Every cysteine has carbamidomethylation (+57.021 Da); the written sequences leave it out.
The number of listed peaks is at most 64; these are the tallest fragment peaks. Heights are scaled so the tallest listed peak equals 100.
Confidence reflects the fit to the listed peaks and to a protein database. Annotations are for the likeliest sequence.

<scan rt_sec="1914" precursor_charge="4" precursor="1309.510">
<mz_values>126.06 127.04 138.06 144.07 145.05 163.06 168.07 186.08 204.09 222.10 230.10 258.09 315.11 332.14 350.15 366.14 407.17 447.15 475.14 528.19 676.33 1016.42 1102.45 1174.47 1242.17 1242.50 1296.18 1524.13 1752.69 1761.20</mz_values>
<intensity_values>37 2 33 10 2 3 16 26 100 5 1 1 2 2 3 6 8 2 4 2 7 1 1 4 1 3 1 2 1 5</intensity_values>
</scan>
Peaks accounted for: no ion series assigned
Plausible peptides: none found
Neutral mass: 5234.011 Da

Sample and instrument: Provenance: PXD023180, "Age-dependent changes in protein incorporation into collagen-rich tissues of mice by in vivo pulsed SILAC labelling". The biological material was derived from Mus musculus. Sample conditions: treatment: pulsed SILAC heavy lysine diet. Digested with trypsin. The data were collected using HCD fragmentation.